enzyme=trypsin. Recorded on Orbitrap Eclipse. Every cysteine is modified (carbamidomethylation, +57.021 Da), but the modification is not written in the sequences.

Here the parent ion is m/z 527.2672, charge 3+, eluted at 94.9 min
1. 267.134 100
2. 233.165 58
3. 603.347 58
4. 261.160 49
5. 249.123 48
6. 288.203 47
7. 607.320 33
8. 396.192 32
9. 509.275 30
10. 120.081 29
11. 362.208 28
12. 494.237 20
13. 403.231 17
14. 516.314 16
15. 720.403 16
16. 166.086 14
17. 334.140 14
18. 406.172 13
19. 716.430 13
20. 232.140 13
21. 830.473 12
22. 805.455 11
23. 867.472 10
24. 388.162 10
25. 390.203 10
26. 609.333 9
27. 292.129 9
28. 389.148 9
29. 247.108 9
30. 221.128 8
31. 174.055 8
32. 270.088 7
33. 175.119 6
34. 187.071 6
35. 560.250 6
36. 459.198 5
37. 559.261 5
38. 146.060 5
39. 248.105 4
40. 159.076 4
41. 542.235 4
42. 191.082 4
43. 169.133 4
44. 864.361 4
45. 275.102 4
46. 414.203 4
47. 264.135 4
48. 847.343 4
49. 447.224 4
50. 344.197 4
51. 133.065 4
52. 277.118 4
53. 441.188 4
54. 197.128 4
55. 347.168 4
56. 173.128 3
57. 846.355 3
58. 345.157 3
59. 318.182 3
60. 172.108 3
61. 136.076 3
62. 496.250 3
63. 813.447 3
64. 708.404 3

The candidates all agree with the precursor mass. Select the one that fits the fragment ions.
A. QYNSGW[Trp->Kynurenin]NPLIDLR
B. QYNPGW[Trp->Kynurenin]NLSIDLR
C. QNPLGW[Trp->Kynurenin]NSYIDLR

B

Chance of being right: 90%
Fragment matches:
* 136.076 = imm. Y
* 175.119 = y1+
* 264.135 = a2+
* 275.102 = b2-NH3+
* 288.203 = y2+
* 292.129 = b2+
* 345.157 = internal PGW[Trp->Kynurenin]
* 388.162 = b3-H2O+
* 389.148 = b3-NH3+
* 403.231 = y3+
* 406.172 = b3+
* 459.198 = internal NPGW[Trp->Kynurenin]
* 516.314 = y4+
* 542.235 = b5-H2O+
* 560.250 = b5+
* 603.347 = y5+
* 716.430 = y6+
* 813.447 = y7-NH3+
* 830.473 = y7+
* 846.355 = b7-H2O+
* 847.343 = b7-NH3+
* 864.361 = b7+